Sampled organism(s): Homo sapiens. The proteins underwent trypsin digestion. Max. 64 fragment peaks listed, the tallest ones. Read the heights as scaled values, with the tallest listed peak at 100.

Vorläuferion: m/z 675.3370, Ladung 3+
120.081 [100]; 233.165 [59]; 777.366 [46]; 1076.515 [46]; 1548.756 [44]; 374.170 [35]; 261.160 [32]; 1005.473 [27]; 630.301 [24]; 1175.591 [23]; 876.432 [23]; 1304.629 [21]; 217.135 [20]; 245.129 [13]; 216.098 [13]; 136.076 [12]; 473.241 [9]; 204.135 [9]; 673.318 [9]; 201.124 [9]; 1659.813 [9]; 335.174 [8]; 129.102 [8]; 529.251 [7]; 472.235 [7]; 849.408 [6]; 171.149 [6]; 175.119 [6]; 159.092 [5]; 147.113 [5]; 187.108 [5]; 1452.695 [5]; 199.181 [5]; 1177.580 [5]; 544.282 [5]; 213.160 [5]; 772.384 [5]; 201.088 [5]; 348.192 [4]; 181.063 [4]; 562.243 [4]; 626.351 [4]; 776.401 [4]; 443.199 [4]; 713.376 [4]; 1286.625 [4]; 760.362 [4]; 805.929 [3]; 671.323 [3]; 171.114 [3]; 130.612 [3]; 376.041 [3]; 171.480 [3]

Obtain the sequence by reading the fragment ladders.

Converting the precursor at m/z 675.3370 (3+) to neutral mass gives 2022.989 Da.

y-ion ladder, read starting at the C-terminus, from H2O plus a proton (19.018):
y1 147.113: +128.095 = K
y2 204.135: +57.022 = G
y3 335.174: +131.039 = M
y4 472.235: +137.061 = H
y5 529.251: +57.016 = G
y6 630.301: +101.050 = T
y7 777.366: +147.065 = F
y8 876.432: +99.066 = V
y9 1005.473: +129.041 = E
y10 1076.515: +71.042 = A
y11 1175.591: +99.076 = V
y12 1304.629: +129.038 = maybe E
y14 1548.756: +244.127 = a gap, perhaps F + P, or L/I + M
Gap from the last y ion to MH+: 475.24 = an open gap

b fragments, read from the N-terminus, starting with one proton (1.007):
b2 261.160: +260.153 = a gap, perhaps F + L/I
b3 348.192: +87.032 = S
b? 849.408: +501.216 = an open gap

Between the cleavages of b 348.192 and y 1548.756, by the precursor mass: 128.06 = Q

Partial sequence: [gap 260.153]SQ[gap 244.127][gap 129.038]VAEVFTGHMGK.

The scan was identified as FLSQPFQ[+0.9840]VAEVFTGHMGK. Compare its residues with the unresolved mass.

260.153: FL, 260.152 by calculation
244.127: PF, 244.121 by calculation
129.038: Q[+0.9840], 129.043 by calculation
Calculated mass 2022.987 Da; observed 2022.989 Da.

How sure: 98%
Annotated peaks: y1 = 147.113; y2 = 204.135; y3 = 335.174; y4 = 472.235; y5 = 529.251; y6 = 630.301; y7 = 777.366; y8 = 876.432; y9 = 1005.473; y10 = 1076.515; y11 = 1175.591; y12 = 1304.629; y14 = 1548.756; b2 = 261.160; b3 = 348.192; b7 = 849.408; y1-H2O = 129.102; y2-NH3 = 187.108; y12-H2O = 1286.625; y15-NH3 = 1659.813; a2 = 233.165; internal-VA = 171.114; internal-AE = 201.088; internal-LS = 201.124; internal-SQ = 216.098; internal-PF-CO = 217.135; internal-PF = 245.129; internal-PFQ[+0.9840] = 374.170; internal-PFQ[+0.9840]V = 473.241; internal-PFQ[+0.9840]VAE = 673.318; imm. F = 120.081